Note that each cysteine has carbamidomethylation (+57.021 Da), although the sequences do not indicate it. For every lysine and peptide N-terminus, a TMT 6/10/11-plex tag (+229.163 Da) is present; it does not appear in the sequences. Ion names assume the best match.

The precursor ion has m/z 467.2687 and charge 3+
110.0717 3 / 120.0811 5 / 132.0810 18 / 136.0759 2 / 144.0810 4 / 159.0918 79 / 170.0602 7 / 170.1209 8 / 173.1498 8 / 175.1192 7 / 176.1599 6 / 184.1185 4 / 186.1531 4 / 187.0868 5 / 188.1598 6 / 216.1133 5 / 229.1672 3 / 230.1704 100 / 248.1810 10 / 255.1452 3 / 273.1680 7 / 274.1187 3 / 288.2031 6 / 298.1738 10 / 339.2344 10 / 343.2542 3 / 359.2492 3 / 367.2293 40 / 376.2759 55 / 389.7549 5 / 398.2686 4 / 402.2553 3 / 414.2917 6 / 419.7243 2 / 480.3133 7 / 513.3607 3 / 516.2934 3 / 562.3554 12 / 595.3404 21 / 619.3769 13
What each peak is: y(1) at 376.28, y(2) at 562.36, y(3) at 619.38, b(1) at 367.23, b(1)(2+) at 184.12, b(2) at 480.31, b(3) at 595.34, b(3)(2+) at 298.17, b(5)(2+) at 419.72, y(1)-17 at 359.25, y(2)-17(2+) at 273.17, a(1) at 339.23, H immonium at 110.07, W immonium at 159.09, cleaved tag at 230.17
Candidates:
1. HLDWGWK | high, 99%
Chemical formula: C62[13C]8H100N14[15N]2O14
Explained intensity: 73%
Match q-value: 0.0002
Protein: Uncharacterized protein (EHUX00137_LOCUS28371, A0A7S3SX66)
Position in protein: 69-75
Measured neutral mass: 1398.784 Da

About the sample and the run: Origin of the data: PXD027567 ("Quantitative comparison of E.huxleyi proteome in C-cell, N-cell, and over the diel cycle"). Species sampled: Emiliania huxleyi. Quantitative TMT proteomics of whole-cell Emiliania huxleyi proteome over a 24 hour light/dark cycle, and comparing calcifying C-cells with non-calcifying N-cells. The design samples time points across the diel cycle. Enzyme: trypsin. Peptides were fragmented with HCD and the spectra were recorded on Q Exactive HF.